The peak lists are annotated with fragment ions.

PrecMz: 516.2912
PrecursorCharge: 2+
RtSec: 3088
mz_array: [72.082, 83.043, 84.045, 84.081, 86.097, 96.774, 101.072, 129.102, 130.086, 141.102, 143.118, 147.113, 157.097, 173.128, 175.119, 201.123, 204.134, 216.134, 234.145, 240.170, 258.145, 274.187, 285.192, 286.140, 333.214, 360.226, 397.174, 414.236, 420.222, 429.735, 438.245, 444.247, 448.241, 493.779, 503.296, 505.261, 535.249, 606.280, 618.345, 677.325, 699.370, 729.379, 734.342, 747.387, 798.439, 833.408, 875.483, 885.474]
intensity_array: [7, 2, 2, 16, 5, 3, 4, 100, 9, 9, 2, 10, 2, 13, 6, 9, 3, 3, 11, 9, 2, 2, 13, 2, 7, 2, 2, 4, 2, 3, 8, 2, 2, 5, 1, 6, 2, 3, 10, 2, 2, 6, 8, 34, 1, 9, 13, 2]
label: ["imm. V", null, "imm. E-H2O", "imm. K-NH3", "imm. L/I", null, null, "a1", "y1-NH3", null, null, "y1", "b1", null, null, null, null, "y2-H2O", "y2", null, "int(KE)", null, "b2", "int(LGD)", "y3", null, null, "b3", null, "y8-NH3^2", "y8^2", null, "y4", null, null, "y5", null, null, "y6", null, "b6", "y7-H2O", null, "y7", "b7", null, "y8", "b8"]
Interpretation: [+57.0215]-VKELGDVSK, 0.85
Elemental formula: C44H78N12O16; Calculated mass: 1030.5659 Da; Mass error: +1.9 ppm; Share of listed intensity explained: 74%; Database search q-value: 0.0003; Order taken from the database: none

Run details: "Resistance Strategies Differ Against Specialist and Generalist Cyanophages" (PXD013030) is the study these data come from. Experimental condition: organism: Synechococcus; treatment: cyanophage infection. Digestion of the proteins employed trypsin. The mass spectrometer used was Q Exactive, with HCD as the fragmentation method.